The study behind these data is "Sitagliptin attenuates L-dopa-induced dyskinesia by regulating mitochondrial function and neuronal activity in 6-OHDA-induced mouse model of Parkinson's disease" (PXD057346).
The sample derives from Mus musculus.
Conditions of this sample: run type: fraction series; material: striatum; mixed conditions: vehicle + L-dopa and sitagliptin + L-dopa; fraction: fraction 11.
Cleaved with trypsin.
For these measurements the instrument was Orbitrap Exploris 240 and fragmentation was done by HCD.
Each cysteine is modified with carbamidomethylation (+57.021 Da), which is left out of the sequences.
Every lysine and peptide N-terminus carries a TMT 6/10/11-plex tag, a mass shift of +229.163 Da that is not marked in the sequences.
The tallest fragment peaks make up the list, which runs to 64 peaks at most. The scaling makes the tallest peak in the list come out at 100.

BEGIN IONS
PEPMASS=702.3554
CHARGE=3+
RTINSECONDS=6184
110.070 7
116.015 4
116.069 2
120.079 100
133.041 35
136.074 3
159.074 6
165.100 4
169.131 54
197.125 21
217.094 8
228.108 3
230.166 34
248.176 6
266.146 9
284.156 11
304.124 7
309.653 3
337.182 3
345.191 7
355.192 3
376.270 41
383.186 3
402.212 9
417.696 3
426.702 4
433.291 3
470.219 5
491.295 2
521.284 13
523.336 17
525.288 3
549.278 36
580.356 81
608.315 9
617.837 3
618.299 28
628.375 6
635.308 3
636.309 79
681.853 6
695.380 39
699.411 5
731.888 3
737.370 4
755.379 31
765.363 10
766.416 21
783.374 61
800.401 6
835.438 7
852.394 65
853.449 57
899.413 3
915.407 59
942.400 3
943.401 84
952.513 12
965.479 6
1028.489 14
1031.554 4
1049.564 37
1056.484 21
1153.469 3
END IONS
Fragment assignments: 376.270 = y1 | 523.336 = y2 | 580.356 = y3 | 695.380 = y4 | 766.416 = y5 | 853.449 = y6 | 952.513 = y7 | 1049.564 = y8 | 525.288 = y8 2+ | 345.191 = b1 | 402.212 = b2 | 549.278 = b3 | 636.309 = b4 | 783.374 = b5 | 943.401 = b6 | 1056.484 = b7 | 835.438 = y6-H2O | 1031.554 = y8-H2O | 618.299 = b4-H2O | 765.363 = b5-H2O | 521.284 = a3 | 608.315 = a4 | 755.379 = a5 | 915.407 = a6 | 1028.489 = a7 | 159.074 = int(SA) | 169.131 = int(PV-CO) | 197.125 = int(PV) | 266.146 = int(PVS-H2O) | 284.156 = int(PVS) | 355.192 = int(PVSA) | 470.219 = int(PVSAD) | 120.079 = Imm-F | 133.041 = Imm-C(cam) | 230.166 = intact tag
Top candidate: DGFSFCIPVSADGFK
Posterior probability: 99%
Chemical formula: C91[13C]8H147N19[15N]2O27S | Calculated mass: 2104.0705 Da | Intensity explained: 85% | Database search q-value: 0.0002 | From protein: E3 SUMO-protein ligase RanBP2 (Ranbp2, Q9ERU9) | Measured neutral mass: 2104.044 Da